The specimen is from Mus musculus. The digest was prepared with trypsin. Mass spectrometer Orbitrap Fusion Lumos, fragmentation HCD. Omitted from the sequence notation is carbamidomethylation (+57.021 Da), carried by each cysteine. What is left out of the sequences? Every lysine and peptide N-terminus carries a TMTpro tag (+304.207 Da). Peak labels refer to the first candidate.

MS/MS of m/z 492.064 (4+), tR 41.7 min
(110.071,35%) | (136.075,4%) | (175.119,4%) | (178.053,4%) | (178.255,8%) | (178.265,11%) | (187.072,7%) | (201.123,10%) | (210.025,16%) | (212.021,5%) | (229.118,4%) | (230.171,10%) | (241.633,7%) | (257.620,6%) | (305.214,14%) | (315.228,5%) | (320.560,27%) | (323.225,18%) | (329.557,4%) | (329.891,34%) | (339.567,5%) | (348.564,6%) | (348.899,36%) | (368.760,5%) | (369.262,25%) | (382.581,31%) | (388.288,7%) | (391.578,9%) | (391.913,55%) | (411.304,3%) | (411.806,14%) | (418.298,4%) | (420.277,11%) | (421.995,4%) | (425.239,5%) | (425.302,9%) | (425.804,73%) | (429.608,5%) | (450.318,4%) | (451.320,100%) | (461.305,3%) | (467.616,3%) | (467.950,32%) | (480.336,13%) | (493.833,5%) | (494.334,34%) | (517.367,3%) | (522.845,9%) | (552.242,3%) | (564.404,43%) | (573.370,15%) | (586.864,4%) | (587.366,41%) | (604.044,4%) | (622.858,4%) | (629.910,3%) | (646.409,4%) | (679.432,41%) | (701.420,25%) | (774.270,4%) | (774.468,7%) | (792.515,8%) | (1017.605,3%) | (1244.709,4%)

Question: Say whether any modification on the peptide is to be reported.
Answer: None to report.

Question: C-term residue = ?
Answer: The residue is lysine (K).

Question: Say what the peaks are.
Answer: 110.071 imm. H; 187.072 int(GE); 201.123 int(ID-CO); 229.118 int(ID); 305.214 intact tag; 329.891 b3 3+; 348.899 b4 3+; 369.262 b1 2+; 391.913 b5 3+; 425.804 b2 2+; 429.608 b6 3+; 451.320 y1; 467.950 b7 3+; 494.334 b3 2+; 522.845 b4 2+; 564.404 y2; 587.366 b5 2+; 679.432 y3; 701.420 b7 2+; 792.515 y4

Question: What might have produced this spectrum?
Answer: KIHGEIDIK, confident, 99%

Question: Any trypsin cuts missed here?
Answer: The number of missed sites is 1: after K1.

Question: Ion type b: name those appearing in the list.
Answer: b1, b2, b3, b4, b5, b6 and b7.

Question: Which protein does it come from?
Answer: Synapsin-1 (Syn1, O88935), residues 134 to 142.